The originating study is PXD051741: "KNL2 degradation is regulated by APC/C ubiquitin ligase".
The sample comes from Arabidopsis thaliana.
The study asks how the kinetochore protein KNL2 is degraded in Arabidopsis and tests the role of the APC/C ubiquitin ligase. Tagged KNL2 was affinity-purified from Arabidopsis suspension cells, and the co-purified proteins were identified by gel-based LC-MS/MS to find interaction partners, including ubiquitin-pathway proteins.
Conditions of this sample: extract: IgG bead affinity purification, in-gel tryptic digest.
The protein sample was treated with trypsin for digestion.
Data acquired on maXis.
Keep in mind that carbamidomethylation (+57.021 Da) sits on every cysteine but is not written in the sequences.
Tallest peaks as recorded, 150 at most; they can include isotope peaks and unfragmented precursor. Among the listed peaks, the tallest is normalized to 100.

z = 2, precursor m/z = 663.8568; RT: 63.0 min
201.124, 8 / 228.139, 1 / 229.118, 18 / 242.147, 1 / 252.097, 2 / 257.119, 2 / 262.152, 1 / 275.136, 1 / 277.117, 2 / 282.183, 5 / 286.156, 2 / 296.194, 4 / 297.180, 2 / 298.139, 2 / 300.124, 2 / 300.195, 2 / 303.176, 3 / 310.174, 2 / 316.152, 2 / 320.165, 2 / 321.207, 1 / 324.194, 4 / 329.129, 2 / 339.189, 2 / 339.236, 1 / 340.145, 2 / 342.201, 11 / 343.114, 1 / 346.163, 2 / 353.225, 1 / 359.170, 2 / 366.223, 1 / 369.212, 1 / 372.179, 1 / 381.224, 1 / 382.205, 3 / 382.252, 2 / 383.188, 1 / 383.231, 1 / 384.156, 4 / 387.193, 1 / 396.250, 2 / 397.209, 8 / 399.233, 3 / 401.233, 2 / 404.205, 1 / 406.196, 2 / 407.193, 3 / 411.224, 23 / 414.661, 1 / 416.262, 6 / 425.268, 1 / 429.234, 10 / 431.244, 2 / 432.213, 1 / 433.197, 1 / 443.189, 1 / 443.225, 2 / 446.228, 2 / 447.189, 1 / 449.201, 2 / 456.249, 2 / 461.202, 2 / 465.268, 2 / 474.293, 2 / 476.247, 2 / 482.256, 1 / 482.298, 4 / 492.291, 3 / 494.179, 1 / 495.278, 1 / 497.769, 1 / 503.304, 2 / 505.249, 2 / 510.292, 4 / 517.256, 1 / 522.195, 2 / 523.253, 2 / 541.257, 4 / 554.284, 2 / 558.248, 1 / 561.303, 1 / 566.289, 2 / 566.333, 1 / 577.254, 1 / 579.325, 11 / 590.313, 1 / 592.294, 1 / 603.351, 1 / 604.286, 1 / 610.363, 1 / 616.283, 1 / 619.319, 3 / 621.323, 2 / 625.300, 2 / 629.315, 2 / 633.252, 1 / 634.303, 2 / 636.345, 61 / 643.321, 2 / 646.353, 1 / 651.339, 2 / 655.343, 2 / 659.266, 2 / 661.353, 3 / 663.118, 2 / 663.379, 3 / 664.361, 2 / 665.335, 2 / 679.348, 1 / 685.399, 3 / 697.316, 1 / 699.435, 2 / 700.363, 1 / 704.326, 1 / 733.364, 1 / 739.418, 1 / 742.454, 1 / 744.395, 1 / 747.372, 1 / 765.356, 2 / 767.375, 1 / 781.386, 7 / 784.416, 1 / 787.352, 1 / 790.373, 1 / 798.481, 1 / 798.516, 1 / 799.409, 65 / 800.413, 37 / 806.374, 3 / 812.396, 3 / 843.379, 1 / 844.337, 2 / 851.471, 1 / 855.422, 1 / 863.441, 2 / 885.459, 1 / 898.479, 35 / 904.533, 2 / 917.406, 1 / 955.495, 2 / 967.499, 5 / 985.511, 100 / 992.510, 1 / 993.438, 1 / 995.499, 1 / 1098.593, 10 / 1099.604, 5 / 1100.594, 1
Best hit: DLLSVYGYLQR (confidence 99%)
Mods: none
Formula: C61H95N15O18
Calculated monoisotopic mass: 1325.6980 Da
Mass error: +0.8 ppm
Intensity explained: 67%
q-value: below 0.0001
Observed mass: 1325.699 Da
Order not shown by the fragments: D1-L2, Q10-R11
Fragment assignments:
- y2+ +QR, 303.176
- y3+ +L, 416.262
- y4+ +Y, 579.325
- y5+ +G, 636.345
- y6+ +Y, 799.409
- y7+ +V, 898.479
- y8+ +S, 985.511
- y9+ +L, 1098.593
- b2+ +DL, 229.118
- b3+ +L, 342.201
- b4+ +S, 429.234
- y3-NH3+, 399.233
- y5-NH3+, 619.319
- y8-H2O+, 967.499
- b3-H2O+, 324.194
- b4-H2O+, 411.224
- b5-H2O+, 510.292
- a2+, 201.124
- p-NH3++, 655.343
- internal-YGY, 384.156
- internal-SVYG, 407.193
- y6+ isotope, 800.413
- y9+ isotope, 1099.604